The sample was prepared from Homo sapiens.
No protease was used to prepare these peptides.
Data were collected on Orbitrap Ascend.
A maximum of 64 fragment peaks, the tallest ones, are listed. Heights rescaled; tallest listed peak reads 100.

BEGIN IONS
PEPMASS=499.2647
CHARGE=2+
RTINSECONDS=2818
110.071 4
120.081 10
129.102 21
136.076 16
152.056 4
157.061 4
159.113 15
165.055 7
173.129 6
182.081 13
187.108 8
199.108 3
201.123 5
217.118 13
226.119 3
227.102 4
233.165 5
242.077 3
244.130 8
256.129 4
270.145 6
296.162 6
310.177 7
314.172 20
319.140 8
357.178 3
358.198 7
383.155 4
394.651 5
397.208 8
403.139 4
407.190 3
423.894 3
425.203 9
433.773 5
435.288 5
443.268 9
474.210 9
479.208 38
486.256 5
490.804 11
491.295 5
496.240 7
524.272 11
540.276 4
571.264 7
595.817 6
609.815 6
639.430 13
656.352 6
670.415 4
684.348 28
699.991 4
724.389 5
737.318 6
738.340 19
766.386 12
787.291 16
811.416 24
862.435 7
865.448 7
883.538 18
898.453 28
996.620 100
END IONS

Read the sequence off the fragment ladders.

The uncharged mass of the precursor at m/z 499.2647 (2+) is 996.515 Da.

The y series is read from the C-terminus and starts from water plus a proton (19.018):
y1 182.081: +163.063 = Y
y2 310.177: +128.096 = K
y3 425.203: +115.026 = D
y4 524.272: +99.069 = V
y6 724.389: +200.117 = possibly L/I + S, or T + V
y7 811.416: +87.027 = S
y8 898.453: +87.037 = S
MH+ exceeds the last y ion by 99.07, corresponding to V

These singly charged ions give only part of the sequence: VSS<gap 200.117>VDKY.

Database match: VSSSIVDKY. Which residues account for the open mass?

200.117: SI, 200.116 by calculation
Whole peptide: calculated 996.513 Da, measured 996.515.

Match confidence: firm, 99%
Ion assignments: 182.081 y(1), 310.177 y(2), 425.203 y(3), 524.272 y(4), 724.389 y(6), 811.416 y(7), 898.453 y(8), 187.108 b(2), 407.190 y(3)-H2O, 397.208 y(7)-H2O 2+, 256.129 b(3)-H2O, 159.113 a(2), 136.076 immonium Y